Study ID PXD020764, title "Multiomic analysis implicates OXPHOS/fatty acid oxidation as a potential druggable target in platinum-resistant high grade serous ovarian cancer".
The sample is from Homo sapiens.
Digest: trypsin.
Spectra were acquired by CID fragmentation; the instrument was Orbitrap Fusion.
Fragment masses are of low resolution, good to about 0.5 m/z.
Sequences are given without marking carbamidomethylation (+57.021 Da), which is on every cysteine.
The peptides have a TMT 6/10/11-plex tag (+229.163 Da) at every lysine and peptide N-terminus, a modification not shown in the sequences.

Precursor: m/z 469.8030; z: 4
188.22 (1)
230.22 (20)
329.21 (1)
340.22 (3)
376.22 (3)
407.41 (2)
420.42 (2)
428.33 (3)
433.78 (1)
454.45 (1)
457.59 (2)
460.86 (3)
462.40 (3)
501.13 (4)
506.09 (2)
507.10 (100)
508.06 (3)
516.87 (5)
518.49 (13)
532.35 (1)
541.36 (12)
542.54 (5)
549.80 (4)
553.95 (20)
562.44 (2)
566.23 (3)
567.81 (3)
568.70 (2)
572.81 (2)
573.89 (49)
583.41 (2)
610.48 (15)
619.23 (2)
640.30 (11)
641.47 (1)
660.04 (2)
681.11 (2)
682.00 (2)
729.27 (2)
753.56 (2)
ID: VVLVLAGRYSGRK
Certainty: 0.99
PTMs: only the fixed ones | Explained intensity: 12% | Organism: Homo sapiens | Measured neutral mass: 1875.183 Da | Order taken from the database: V1-V2, A6-R12
Assigned peaks: 376.22 is y1+; 562.44 is y8++; 428.33 is b2+; 541.36 is b3+; 640.30 is b4+; 542.54 is b3+ isotope; 641.47 is b4+ isotope